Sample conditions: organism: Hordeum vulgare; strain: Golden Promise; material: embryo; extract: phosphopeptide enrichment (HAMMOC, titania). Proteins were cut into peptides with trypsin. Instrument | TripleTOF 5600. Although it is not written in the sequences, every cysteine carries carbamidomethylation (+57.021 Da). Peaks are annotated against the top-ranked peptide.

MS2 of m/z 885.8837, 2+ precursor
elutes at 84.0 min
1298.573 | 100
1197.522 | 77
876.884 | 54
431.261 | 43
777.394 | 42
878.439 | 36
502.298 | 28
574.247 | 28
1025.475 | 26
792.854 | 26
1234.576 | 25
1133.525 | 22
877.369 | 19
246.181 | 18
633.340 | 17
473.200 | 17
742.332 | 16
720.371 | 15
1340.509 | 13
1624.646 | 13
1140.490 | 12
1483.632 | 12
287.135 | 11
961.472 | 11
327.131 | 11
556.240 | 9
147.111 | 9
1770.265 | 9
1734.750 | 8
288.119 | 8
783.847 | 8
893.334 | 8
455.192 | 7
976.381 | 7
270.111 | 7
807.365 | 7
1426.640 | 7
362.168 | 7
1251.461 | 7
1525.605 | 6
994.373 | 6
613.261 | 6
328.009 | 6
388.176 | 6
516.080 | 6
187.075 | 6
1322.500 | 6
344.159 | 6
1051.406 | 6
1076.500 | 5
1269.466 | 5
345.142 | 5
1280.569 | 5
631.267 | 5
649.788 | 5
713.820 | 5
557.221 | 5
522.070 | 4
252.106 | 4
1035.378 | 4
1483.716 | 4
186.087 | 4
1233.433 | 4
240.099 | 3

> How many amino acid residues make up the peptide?
Number of residues: 18.

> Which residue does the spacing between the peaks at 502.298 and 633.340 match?
Observed 131.042, residue mass 131.040, matched to methionine (M).

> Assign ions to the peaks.
147.111	y1 +K
246.181	y2 +V
431.261	y4 +GQ
502.298	y5 +A
633.340	y6 +M
720.371	y7 +S
777.394	y8 +G
878.439	y9 +T
1025.475	y10 +M(ox)
1140.490	y11 +D
1197.522	y12 +G
1298.573	y13 +T
649.788	y13++
1426.640	y14 +Q
713.820	y14++
1483.632	y15 +G
742.332	y15++
792.854	y16++ +T
187.075	b2 +DA
288.119	b3 +T
345.142	b4 +G
473.200	b5 +Q
574.247	b6 +T
631.267	b7 +G
893.334	b9 +DM(ox)
994.373	b10 +T
1051.406	b11 +G
1269.466	b13 +SM
1340.509	b14 +A
1525.605	b16 +GQ
1624.646	b17 +V
961.472	y10-CH4SO
1076.500	y11-CH4SO
1133.525	y12-CH4SO
1234.576	y13-CH4SO
1280.569	y13-H2O
783.847	y16-H2O++
270.111	b3-H2O
327.131	b4-H2O
455.192	b5-H2O
556.240	b6-H2O
557.221	b6-NH3
613.261	b7-H2O
976.381	b10-H2O
1251.461	b13-H2O
1322.500	b14-H2O
876.884	precursor-H2O++
877.369	precursor-NH3++
186.087	int. GQ
287.135	int. TGQ
344.159	int. GQTG

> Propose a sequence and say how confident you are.
DATGQTGDM(ox)TGSMAGQVK
Confidence: 0.99
Could also be: -